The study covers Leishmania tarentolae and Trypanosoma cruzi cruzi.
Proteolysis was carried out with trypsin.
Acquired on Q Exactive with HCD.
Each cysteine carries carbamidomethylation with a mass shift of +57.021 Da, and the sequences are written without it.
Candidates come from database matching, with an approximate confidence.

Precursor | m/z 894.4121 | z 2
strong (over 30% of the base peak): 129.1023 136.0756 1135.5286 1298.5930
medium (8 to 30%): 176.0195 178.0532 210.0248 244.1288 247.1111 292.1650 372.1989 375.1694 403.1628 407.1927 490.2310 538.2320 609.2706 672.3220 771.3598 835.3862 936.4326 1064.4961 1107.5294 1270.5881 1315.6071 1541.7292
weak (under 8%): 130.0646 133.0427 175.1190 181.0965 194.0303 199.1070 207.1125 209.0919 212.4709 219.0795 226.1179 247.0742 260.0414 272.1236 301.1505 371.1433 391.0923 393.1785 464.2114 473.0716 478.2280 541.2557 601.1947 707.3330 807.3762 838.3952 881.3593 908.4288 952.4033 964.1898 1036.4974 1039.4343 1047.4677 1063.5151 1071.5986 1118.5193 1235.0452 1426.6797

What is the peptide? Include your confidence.
#1 TNRWNYTQAYKDMP - 0.99

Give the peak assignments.
136.0756 Y immonium, 247.1111 y2, 301.1505 int TQA, 372.1989 b3, 375.1694 int KDM, 393.1785 int YTQ, 407.1927 int YKD, 464.2114 int YTQA, 478.2280 int AYKD, 490.2310 y4, 538.2320 int YKDM, 541.2557 b4-NH3, 672.3220 b5, 771.3598 b12++, 835.3862 b6, 936.4326 b7, 1036.4974 a8, 1047.4677 b8-NH3, 1064.4961 b8, 1107.5294 a9, 1135.5286 b9, 1298.5930 b10, 1426.6797 b11

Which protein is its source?
Unspecified product (LtaPh_3669500, A0A640KX31, Leishmania tarentolae), residues 129 to 142.

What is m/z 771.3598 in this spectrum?
The peak at m/z 771.3598 is the ion b12++, which here means the first 12 residues (TNRWNYTQAYKD), charge 2+.